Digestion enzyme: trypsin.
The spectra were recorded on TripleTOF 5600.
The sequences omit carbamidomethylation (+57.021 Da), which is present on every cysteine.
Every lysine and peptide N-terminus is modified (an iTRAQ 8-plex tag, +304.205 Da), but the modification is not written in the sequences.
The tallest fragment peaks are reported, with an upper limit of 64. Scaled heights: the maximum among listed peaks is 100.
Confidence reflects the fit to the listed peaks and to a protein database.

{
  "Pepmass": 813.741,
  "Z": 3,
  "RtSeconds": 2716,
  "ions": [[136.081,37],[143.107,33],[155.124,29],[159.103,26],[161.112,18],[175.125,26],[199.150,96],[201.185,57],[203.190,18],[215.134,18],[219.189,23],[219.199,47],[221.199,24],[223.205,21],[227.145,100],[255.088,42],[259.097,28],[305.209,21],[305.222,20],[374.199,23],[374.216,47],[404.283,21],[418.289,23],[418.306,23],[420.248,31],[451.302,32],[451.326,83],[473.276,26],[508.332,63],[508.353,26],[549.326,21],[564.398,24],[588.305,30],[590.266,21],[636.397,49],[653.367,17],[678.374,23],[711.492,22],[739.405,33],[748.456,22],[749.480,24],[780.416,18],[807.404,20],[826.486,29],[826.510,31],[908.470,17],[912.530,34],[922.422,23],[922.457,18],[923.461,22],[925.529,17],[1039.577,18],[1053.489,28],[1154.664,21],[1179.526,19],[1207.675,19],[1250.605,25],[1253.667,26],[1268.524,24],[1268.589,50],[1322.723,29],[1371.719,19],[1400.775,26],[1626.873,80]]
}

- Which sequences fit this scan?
  1. LMEEDMGSAMQYLQGK [99%]

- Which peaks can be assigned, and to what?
  305.21 is cleaved tag, 418.29 is b1, 451.33 is y1, 508.33 is y2, 636.40 is y3, 678.37 is b3, 749.48 is y4, 912.53 is y5, 922.46 is b5, 1053.49 is b6, 1179.53 is b8-18, 1268.59 is b9

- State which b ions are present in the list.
  b1, b3, b5, b6 and b9.

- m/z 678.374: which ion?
  The peak at m/z 678.374 comes from b3, that is, the first 3 residues (LME), charge 1+.

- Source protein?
  BHLH domain-containing protein (Ahy_B01g055206, A0A445AVM4), residues 344 to 359 (shared; other genes: 1).

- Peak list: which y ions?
  y1, y2, y3, y4 and y5.